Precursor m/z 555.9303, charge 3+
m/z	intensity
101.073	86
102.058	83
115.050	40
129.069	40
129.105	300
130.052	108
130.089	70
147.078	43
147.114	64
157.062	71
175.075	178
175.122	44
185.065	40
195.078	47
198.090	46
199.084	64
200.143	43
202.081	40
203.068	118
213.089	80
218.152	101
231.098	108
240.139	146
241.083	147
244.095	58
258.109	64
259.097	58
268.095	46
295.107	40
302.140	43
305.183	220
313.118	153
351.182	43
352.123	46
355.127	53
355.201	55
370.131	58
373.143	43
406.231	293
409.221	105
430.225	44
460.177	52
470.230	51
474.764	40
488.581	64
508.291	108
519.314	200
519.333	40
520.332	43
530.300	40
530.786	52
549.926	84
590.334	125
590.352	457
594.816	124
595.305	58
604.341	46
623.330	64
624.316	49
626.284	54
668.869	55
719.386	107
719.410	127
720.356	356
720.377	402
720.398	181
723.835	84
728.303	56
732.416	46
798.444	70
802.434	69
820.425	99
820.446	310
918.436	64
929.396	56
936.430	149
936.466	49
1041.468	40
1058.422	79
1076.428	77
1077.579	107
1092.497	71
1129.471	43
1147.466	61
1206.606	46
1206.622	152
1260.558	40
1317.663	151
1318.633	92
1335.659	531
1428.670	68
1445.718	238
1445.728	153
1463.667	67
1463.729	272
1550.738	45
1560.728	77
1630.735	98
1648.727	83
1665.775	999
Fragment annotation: 147.11: y1, 218.15: y2, 305.18: y3, 406.23: y4, 519.31: y5, 590.35: y6, 719.39: y7, 820.45: y8, 474.76: y9(2+), 1077.58: y10, 1206.62: y11, 1335.66: y12, 1463.73: y13, 488.58: y13(3+), 1550.74: y14, 203.07: b2, 1076.43: b9, 1147.47: b10, 1260.56: b11, 802.43: y8-H2O, 530.79: y10-NH3(2+), 594.82: y11-H2O(2+), 595.31: y11-NH3(2+), 1317.66: y12-H2O, 1318.63: y12-NH3, 1445.72: y13-H2O, 313.12: b3-H2O, 929.40: b8-H2O, 1058.42: b9-H2O, 1129.47: b10-H2O, 175.08: a2, 549.93: parent-H2O(3+), 1665.78: parent, 213.09: int. TE-H2O, 231.10: int. TE, 258.11: int. QE
Possible peptides: {"DSQEEEKTEALTSAK": "high, 99%"}
Calculated monoisotopic mass: 1664.7741 Da
Precursor mass error: -3.0 ppm
Cleavages seen: 14 of 14
Measured neutral mass: 1664.769 Da
Residues whose order the peaks leave open: none

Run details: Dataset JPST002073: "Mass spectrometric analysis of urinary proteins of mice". Sample from Mus musculus. Sample conditions: material: urine. The peptides result from digestion with trypsin. Acquisition was done on TripleTOF 5600.